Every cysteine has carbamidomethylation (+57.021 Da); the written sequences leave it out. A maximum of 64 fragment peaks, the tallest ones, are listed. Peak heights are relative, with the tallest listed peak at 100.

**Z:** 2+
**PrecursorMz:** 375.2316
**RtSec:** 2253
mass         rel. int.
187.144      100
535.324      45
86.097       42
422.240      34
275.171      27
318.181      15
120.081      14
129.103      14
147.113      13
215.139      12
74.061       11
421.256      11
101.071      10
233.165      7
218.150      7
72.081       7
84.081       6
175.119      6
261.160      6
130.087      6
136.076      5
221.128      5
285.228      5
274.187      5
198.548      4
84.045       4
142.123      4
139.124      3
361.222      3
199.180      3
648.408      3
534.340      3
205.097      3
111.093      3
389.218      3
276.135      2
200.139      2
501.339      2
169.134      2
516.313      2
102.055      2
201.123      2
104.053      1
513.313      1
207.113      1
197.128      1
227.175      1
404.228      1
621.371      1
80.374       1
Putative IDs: {"TIIFGAK": "very strong, 99%"}
Modified residues: none | Formula: C36H60N8O9 | Precursor mass error: +0.4 ppm | Cleavages seen: 6 of 6 | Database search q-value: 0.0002 | Protein match: Alpha-1,4 glucan phosphorylase (glgP, A0A0B7H314) | Protein positions: 579-585
Assigned peaks: 187.144 a2; 535.324 y5; 86.097 immonium L/I; 422.240 y4; 275.171 y3; 318.181 int(IFG); 120.081 immonium F; 129.103 y1-H2O; 147.113 y1; 215.139 b2; 74.061 a1; 233.165 int(IF-CO); 218.150 y2; 84.081 immonium K-NH3; 261.160 int(IF); 130.087 y1-NH3; 199.180 int(II-CO); 648.408 y6; 205.097 int(FG); 389.218 int(IFGA); 276.135 int(FGA); 200.139 y2-H2O; 201.123 y2-NH3; 197.128 b2-H2O; 227.175 int(II); 404.228 y4-H2O

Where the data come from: Conditions of this sample: organism: Treponema phagedenis; material: cell pellet. Proteins were digested with trypsin. Mass spectrometer: Q Exactive.